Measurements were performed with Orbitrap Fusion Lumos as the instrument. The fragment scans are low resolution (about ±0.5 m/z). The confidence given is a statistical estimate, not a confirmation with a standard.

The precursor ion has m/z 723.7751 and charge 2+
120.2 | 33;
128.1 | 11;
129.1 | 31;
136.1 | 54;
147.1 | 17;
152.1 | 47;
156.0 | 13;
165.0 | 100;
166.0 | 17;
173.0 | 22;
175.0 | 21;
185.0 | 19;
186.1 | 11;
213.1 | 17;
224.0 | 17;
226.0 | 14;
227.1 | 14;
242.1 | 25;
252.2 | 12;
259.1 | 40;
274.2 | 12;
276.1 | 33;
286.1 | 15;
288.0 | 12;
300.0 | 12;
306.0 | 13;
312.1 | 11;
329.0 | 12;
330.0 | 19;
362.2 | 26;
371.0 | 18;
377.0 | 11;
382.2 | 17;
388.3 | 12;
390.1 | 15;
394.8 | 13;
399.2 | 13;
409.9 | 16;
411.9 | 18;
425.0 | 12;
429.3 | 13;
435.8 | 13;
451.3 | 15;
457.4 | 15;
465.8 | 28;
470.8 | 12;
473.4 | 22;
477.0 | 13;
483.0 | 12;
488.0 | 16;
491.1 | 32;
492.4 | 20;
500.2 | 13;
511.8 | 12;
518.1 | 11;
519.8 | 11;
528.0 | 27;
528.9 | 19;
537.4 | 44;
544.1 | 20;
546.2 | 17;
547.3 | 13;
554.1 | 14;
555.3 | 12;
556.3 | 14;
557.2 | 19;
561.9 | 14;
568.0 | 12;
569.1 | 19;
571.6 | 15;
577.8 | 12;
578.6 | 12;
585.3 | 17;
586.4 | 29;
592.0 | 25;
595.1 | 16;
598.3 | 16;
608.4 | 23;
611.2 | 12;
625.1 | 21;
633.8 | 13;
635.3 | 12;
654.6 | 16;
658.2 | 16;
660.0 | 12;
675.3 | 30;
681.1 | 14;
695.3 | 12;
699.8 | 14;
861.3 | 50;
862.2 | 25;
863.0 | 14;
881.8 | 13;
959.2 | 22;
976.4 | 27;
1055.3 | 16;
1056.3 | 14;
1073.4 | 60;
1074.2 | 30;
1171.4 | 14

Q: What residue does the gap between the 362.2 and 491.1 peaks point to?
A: Difference 128.9, in line with glutamate (E) (residue mass 129.0).

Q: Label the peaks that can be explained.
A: y1 +K 147.1 | y4 +SGA 362.2 | y5 +E 491.1 | y9 959.2 | y11 +PD 1171.4 | b2 +FQ 276.1 | y9-H3PO4 861.3 | y10-H3PO4 976.4 | y11-H3PO4 1073.4 | b2-NH3 259.1 | y11-H3PO4 2+ or y10 2+ 537.4 | y9-H3PO4 isotope 862.2

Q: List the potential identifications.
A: FQPDGES(+79.97)DESGAK
Est. probability: 90%
Alternative assignments: FQPDGESDES(+79.97)GAK (10%)
Localization is not certain.

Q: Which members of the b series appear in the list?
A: b2.